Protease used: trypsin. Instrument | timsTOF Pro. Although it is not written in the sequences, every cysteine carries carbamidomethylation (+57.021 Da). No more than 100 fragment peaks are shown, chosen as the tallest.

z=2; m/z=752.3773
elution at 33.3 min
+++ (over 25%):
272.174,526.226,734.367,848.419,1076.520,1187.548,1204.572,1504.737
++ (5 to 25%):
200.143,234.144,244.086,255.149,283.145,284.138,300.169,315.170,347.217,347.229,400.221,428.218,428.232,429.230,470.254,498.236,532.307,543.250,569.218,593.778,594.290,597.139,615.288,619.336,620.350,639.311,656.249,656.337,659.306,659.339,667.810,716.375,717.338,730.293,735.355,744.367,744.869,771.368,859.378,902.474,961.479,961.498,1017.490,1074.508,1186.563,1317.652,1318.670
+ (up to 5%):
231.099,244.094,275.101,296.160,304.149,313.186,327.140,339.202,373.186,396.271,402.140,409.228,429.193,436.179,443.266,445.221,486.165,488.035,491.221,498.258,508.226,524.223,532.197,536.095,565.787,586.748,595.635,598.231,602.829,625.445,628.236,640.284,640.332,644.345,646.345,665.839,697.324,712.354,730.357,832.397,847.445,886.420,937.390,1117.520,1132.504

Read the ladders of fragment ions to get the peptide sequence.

Precursor m/z 752.3773 at 2+ works out to 1502.740 Da neutral mass.

The y ladder begins at 19.018 (water plus a proton) and is read from the C-terminus:
y2 234.144: +215.126 = possibly K + S
y3 347.229: +113.085 = L/I
y5 532.307: +185.078 = possibly A + N, or G + Q
y6 619.336: +87.029 = S
y7 734.367: +115.031 = D
y8 848.419: +114.052 = N
y9 961.498: +113.079 = L/I
y10 1076.520: +115.022 = D
y11 1204.572: +128.052 = Q
y12 1317.652: +113.080 = L/I
Delta (MH+ - last y): 186.10 = W

The b series goes from the N-terminus, and its starting value is a proton (1.007):
b2 300.169: +299.162 = possibly L/I + W
b3 428.232: +128.063 = Q
b4 543.250: +115.018 = D
b5 656.337: +113.087 = L/I

So far the sequence reads WLQDLNDS<gap 185.078>L<gap 215.126>, with masses in place of the unread parts. Mass does not tell L from I, so L stands for either.

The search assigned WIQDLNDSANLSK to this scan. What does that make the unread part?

The gap of 185.078 is AN, calculated 185.080.
The gap of 215.126 is SK, calculated 215.127.
Its calculated mass is 1502.737 Da, and the precursor gives 1502.740.

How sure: 0.99
Annotation:
- y2, 234.144
- internal-QD, 244.094
- a2, 272.174
- b2, 300.169
- y3, 347.229
- b3, 428.232
- y4-H2O, 443.266
- b4-NH3, 526.226
- y5, 532.307
- b4, 543.250
- y11-H2O^2, 593.778
- y11-NH3^2, 594.290
- y6, 619.336
- b5-NH3, 639.311
- b5, 656.337
- y12^2, 659.339
- y7-NH3, 717.338
- y7, 734.367
- y8, 848.419
- y9, 961.498
- y10, 1076.520
- y11-H2O, 1186.563
- y11-NH3, 1187.548
- y11, 1204.572
- y12, 1317.652